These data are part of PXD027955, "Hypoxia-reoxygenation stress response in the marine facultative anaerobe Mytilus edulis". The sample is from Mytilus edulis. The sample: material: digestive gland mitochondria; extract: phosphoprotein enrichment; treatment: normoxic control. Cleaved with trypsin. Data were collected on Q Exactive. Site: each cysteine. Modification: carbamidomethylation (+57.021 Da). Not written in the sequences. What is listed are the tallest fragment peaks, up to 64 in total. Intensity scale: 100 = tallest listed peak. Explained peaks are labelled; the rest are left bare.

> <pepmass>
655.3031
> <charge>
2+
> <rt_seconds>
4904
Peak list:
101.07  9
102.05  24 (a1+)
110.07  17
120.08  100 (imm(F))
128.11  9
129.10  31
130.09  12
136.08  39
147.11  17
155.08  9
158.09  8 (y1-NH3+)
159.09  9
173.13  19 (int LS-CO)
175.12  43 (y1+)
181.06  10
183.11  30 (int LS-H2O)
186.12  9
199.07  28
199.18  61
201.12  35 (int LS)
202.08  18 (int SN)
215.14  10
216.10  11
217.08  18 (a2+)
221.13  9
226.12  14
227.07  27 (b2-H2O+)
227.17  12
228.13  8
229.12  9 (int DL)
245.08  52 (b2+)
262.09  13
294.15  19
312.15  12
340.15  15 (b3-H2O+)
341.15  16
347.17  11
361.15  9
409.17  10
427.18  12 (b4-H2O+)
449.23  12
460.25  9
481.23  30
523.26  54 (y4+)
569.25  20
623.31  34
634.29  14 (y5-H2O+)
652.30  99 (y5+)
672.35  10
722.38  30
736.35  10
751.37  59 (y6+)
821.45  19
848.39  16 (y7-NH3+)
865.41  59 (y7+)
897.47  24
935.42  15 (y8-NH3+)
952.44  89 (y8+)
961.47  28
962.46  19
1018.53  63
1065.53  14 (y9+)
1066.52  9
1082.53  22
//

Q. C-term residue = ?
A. Arginine (R)

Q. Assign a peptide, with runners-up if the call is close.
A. EDLSNVESNFR (confidence 0.99)

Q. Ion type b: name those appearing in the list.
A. b2.